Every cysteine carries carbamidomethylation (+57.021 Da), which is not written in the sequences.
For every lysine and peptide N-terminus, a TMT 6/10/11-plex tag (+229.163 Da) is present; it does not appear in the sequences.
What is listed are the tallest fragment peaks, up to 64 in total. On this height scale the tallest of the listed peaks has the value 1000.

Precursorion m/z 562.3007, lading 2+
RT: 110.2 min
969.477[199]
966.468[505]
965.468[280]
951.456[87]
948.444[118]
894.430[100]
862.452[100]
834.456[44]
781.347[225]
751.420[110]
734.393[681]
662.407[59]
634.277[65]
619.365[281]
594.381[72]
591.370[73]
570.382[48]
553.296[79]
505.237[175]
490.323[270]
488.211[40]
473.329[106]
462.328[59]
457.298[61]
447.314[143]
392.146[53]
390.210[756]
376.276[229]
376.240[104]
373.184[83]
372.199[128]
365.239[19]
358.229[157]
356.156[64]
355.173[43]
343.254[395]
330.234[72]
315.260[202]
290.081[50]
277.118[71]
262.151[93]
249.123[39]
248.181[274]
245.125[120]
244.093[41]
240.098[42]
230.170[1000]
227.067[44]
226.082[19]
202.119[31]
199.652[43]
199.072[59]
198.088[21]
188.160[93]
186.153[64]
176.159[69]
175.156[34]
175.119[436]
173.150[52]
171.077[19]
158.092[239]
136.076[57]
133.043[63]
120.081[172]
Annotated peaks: 175.119 y1, 262.151 y2, 390.210 y3, 505.237 y4, 634.277 y5, 781.347 y6, 343.254 b1, 490.323 b2, 619.365 b3, 734.393 b4, 862.452 b5, 158.092 y1-NH3, 245.125 y2-NH3, 372.199 y3-H2O, 373.184 y3-NH3, 488.211 y4-NH3, 315.260 a1, 462.328 a2, 591.370 a3, 834.456 a5, 553.296 parent-H2O^2, 244.093 internal DQ, 249.123 internal FE-CO, 277.118 internal FE, 392.146 internal FED, 120.081 immonium F, 230.170 cleaved tag
Best hit: LFEDQSR
P(correct): 0.99
Alternatives: none found
Elemental formula: C46[13C]4H79N12[15N]O16
Calculated mass: 1122.5872 Da
Error: -0.3 ppm
Intensity explained: 62%
Backbone bonds with an ion: 6 of 6
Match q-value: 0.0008
Source protein: FYVE, RhoGEF and PH domain-containing protein 5 (FGD5, Q6ZNL6)
Protein positions: 803-809
Taxon: Homo sapiens
Measured neutral mass: 1122.587 Da
Residues whose order the peaks leave open: none

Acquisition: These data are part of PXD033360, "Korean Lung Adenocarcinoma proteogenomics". Source species: Homo sapiens. Conditions of this sample: material: lung tissue; clinical group: never-smoker lung adenocarcinoma without EGFR or ALK alteration; extract: tryptic peptides, high-pH reversed-phase fraction, global proteome; fraction: 10. Digestion: trypsin. MS/MS on Q Exactive, fragmentation by HCD.